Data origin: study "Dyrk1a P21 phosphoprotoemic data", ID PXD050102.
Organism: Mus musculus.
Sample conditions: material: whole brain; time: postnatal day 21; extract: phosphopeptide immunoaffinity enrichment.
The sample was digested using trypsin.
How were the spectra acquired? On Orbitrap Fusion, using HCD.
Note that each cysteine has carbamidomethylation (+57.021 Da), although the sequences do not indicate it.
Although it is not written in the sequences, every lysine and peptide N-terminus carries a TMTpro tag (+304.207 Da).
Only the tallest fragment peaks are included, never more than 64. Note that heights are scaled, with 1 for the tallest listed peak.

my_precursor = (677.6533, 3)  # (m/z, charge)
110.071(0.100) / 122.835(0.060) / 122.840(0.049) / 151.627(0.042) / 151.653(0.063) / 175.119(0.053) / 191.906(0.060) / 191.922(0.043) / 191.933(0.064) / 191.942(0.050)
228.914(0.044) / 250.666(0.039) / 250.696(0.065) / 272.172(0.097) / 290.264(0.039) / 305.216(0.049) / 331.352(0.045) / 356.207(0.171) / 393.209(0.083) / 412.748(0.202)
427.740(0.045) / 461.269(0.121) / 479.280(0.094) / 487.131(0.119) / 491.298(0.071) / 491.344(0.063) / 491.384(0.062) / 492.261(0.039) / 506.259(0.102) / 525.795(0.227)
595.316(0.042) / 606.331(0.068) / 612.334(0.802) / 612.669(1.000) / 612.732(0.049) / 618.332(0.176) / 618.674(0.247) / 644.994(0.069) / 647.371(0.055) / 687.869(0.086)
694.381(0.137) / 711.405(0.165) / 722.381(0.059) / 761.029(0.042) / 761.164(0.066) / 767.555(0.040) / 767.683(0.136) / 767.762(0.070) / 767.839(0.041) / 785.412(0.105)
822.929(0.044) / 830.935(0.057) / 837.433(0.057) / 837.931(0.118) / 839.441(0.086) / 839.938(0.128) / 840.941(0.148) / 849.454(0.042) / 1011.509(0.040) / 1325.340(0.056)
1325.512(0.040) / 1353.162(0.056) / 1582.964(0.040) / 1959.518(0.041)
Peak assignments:
| m/z | ion |
|---|---|
| 175.119 | y1 +R |
| 272.172 | y2 +P |
| 711.405 | y5 +PWR |
| 356.207 | y5++ |
| 412.748 | y6++ +L |
| 525.795 | y8++ +PE |
| 479.280 | b2 +SS |
| 647.371 | b4 +PA |
| 694.381 | y5-NH3 |
| 767.839 | y12-H2O++ |
| 461.269 | b2-H2O |
| 644.994 | precursor-H3PO4+++ |
| 305.216 | tag ion |
Match: SSPAS[+79.9663]S[+79.9663]PELPWRPR
Match probability: 0.75
Not ruled out: SS[+79.9663]PASS[+79.9663]PELPWRPR (prob. 0.15)
These differ only in where the modification sits.
Protein match: Protein FAM53C (Fam53c, Q8BXQ8); Species: Mus musculus